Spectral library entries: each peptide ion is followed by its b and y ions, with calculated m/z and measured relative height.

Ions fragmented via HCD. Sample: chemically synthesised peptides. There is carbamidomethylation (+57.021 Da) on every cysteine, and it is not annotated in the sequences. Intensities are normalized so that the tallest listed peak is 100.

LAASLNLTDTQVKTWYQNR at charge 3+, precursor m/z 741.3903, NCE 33
175.119		62 "y1"
185.128		100 "b2"
256.166		18 "b3"
343.198		21 "b4"
417.220		14 "y3"
580.284		30 "y4"
662.344		23 "y10^2"
719.857		14 "y11^2"
766.363		28 "y5"
770.381		62 "y12^2"
826.923		32 "y13^2"
867.411		63 "y6"
984.003		36 "y16^2"
995.506		37 "y7"
1019.521		35 "y17^2"
1094.574		26 "y8"

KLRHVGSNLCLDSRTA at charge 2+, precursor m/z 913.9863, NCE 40
191.103		9 "y2"
347.204		4 "y3"
398.287		18 "b3"
434.236		100 "y4"
446.759		5 "b8^2"
503.301		5 "b9^2"
535.346		3 "b4"
549.263		3 "y5"
583.317		5 "b10^2"
697.372		3 "b12^2"
818.939		4 "b14^2"
822.377		3 "y7"
892.511		9 "b8"
1005.595		5 "b9"
1193.558		16 "y11"
1292.626		5 "y12"
1393.737		11 "b12"
1429.685		6 "y13"

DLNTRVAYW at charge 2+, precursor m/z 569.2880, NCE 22
205.097		66 "y1"
229.118		18 "b2"
343.161		2 "b3"
368.160		44 "y2"
385.711		4 "b7^2"
444.209		3 "b4"
455.233		3 "y7^2"
467.243		7 "b8^2"
538.266		5 "y4"
600.310		9 "b5"
694.367		4 "y5"
699.378		9 "b6"
770.416		50 "b7"
795.415		9 "y6"
909.458		34 "y7"
933.479		100 "b8"

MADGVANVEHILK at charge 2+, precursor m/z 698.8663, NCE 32
147.113		19 "y1"
203.085		38 "b2"
260.197		21 "y2"
318.112		26 "b3"
373.281		10 "y3"
375.133		35 "b4"
426.751		1 "y7^2"
462.269		7 "y8^2"
474.202		13 "b5"
510.340		27 "y4"
511.803		2 "y9^2"
512.729		3 "b10^2"
540.314		11 "y10^2"
545.239		3 "b6"
569.271		1 "b11^2"
597.828		14 "y11^2"
633.346		12 "y12^2"
639.382		24 "y5"
659.282		2 "b7"
738.451		14 "y6"
758.350		2 "b8"
852.494		34 "y7"
887.393		1 "b9"
923.531		100 "y8"
1022.599		9 "y9"
1024.452		7 "b10"
1079.621		18 "y10"
1137.536		5 "b11"
1194.648		28 "y11"
1250.620		4 "b12"
1265.685		8 "y12"

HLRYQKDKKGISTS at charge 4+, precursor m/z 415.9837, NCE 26
106.050		30 "y1"
207.098		4 "y2"
399.900		2 "b9^3"
456.602		10 "b11^3"
471.251		14 "b7^2"
485.612		24 "b12^3"
519.295		100 "b13^3"
684.399		3 "b11^2"